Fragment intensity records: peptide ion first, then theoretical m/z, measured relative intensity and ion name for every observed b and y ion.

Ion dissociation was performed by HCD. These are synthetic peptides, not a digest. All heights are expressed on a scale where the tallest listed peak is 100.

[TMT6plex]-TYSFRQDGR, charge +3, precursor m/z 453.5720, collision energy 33
- 728.3817,4 b4
- 592.7985,13 b8++
- 581.3132,23 b3
- 564.2878,100 b7++
- 514.7490,6 y8++
- 506.7743,4 b6++
- 494.2812,15 b2
- 475.2259,17 y4
- 442.7450,14 b5++
- 433.2174,2 y7++
- 389.7014,2 y6++
- 347.1674,8 y3
- 331.2179,7 b1
- 316.1672,2 y5++
- 238.1166,1 y4++
- 232.1404,91 y2
- 175.1190,9 y1

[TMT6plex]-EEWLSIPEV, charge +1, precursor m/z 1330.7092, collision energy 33
- 987.5349,25 b6
- 874.4508,100 b5
- 787.4188,44 b4
- 674.3347,33 b3
- 488.2554,30 b2
- 359.2128,8 b1
- 344.1816,5 y3

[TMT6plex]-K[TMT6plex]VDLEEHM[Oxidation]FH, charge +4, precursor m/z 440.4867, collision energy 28
- 845.3246,1 y6
- 716.2820,3 y5
- 655.3795,5 b7++
- 587.2395,8 y4
- 586.8500,64 b6++
- 535.2900,10 b9+++
- 522.3287,100 b5++
- 486.2672,19 b8+++
- 479.7080,6 y7++
- 457.8074,43 b4++
- 450.1806,13 y3
- 437.2554,40 b7+++
- 423.1660,2 y6++
- 401.2654,87 b3++
- 358.6447,9 y5++
- 343.7519,4 b2++
- 303.1452,9 y2
- 294.2177,3 b1++
- 294.1234,15 y4++
- 156.0768,41 y1

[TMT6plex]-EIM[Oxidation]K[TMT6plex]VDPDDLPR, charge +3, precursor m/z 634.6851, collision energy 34
- 926.4578,1 y8
- 827.3893,3 y7
- 759.3997,18 b9++
- 712.3624,100 y6
- 701.8862,7 b8++
- 642.3615,3 y9++
- 595.8464,54 b6++
- 538.3329,3 b5++
- 500.2827,43 y4
- 488.7987,3 b4++
- 472.2969,6 b2
- 385.2558,87 y3
- 359.2128,18 b1
- 272.1717,15 y2
- 175.1190,21 y1

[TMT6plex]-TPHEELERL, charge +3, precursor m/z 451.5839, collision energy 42
- 925.4738,2 y7
- 788.4149,11 y6
- 659.3723,10 y5
- 565.3296,7 b3
- 530.3297,10 y4
- 463.2405,3 y7++
- 428.2707,7 b2
- 417.2456,17 y3
- 412.2110,7 b5++
- 347.6897,8 b4++
- 331.2179,100 b1
- 288.2030,9 y2
- 283.1684,18 b3++
- 132.1019,1 y1

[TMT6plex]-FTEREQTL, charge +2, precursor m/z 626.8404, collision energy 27
- 876.4421,56 y7
- 646.3519,44 y5
- 607.3289,60 b3
- 561.2931,100 b7++
- 510.7692,48 b6++
- 478.2863,16 b2
- 446.7399,44 b5++
- 382.2186,24 b4++
- 377.2386,32 b1
- 233.1496,36 y2
- 132.1019,8 y1

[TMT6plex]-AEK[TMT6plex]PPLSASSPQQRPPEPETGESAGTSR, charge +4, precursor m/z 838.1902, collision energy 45
- 1414.6445,32 y14
- 1317.5917,14 y13
- 1282.1228,4 y25++
- 1220.5389,4 y12
- 1091.4963,63 y11
- 994.4436,7 y10
- 962.4614,6 y18++
- 865.4010,35 y9
- 787.5078,25 b3
- 764.3533,18 y8
- 713.9189,11 b10++
- 707.8259,9 y14++
- 707.3318,6 y7
- 670.4030,18 b9++
- 626.8869,25 b8++
- 591.3683,36 b7++
- 578.2892,51 y6
- 547.8524,36 b6++
- 546.2518,3 y11++
- 491.2572,15 y5
- 442.7839,42 b4++
- 430.2499,100 b2
- 420.2201,14 y4
- 394.2575,59 b3++
- 363.1987,6 y3
- 354.1696,27 y7++
- 301.2073,68 b1
- 262.1510,18 y2
- 246.1323,3 y5++
- 175.1190,73 y1

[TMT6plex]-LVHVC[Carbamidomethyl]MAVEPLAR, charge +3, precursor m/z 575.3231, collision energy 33
- 1145.5806,6 y10
- 1046.5122,40 y9
- 886.4815,46 y8
- 755.4410,57 y7
- 684.4039,49 y6
- 678.4500,22 b4
- 634.8383,13 b9++
- 585.3355,37 y5
- 579.3816,92 b3
- 570.3170,20 b8++
- 523.7597,3 y9++
- 520.7828,56 b7++
- 485.2642,41 b6++
- 456.2929,60 y4
- 443.7444,9 y8++
- 442.3227,51 b2
- 419.7440,94 b5++
- 343.2543,12 b1
- 339.7286,29 b4++
- 290.1944,100 b3++
- 246.1561,3 y2
- 175.1190,23 y1

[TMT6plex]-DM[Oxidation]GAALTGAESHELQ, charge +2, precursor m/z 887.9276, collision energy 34
- 1249.5931,47 b11
- 1162.5612,37 b10
- 1155.5641,3 y11
- 1084.5270,2 y10
- 1033.5186,22 b9
- 971.4429,5 y9
- 962.4814,18 b8
- 905.4600,26 b7
- 870.3952,10 y8
- 814.8930,23 b14++
- 804.4123,49 b6
- 758.3510,100 b13++
- 742.3366,4 y6
- 693.8297,45 b12++
- 691.3282,60 b5
- 620.2911,26 b4
- 613.2940,17 y5
- 549.2540,6 b3
- 526.2620,35 y4
- 492.2325,8 b2
- 389.2031,2 y3
- 345.1971,44 b1
- 260.1605,8 y2
- 147.0764,32 y1

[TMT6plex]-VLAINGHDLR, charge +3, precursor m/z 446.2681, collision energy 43
- 740.4868,2 b5
- 711.3533,9 y6
- 626.4438,7 b4
- 597.3104,8 y5
- 540.2889,4 y4
- 513.3598,77 b3
- 442.3227,100 b2
- 403.2299,18 y3
- 329.2386,81 b1
- 299.1588,2 y5++
- 288.2030,92 y2
- 270.6481,10 y4++
- 175.1190,32 y1

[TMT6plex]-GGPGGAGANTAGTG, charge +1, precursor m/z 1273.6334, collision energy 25
- 1198.6014,67 b13
- 1097.5537,40 b12
- 1040.5322,100 b11
- 987.4490,38 y13
- 969.4951,62 b10
- 930.4276,43 y12
- 868.4474,51 b9
- 754.4045,64 b8
- 683.3674,22 b7
- 626.3459,54 b6
- 555.3088,21 b5
- 498.2874,18 b4
- 344.2131,19 b2

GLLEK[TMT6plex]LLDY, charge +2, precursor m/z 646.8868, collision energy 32
- 1122.6608,16 y7
- 1009.5767,33 y6
- 996.6655,18 b7
- 883.5814,66 b6
- 880.5341,30 y5
- 770.4974,100 b5
- 556.3499,29 b8++
- 498.8364,33 b7++
- 442.2943,76 b6++
- 385.7523,18 b5++
- 297.1081,43 y2
- 284.1969,21 b3
- 182.0812,36 y1
- 171.1128,19 b2

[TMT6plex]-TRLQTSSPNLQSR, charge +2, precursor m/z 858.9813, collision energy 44
- 1327.7532,3 b10
- 1230.6437,15 y11
- 1214.6691,19 b9
- 1117.5596,11 y10
- 1003.5734,12 b7
- 989.5010,14 y9
- 916.5413,7 b6
- 801.4213,8 y7
- 771.9255,7 b12++
- 714.3893,29 y6
- 693.8760,5 y12++
- 664.3802,15 b10++
- 617.3365,4 y5
- 607.8382,100 b9++
- 600.4031,8 b3
- 550.8167,11 b8++
- 503.2936,14 y4
- 502.2903,26 b7++
- 487.3190,21 b2
- 458.7743,14 b6++
- 390.2096,15 y3
- 331.2179,25 b1
- 262.1510,24 y2
- 175.1190,82 y1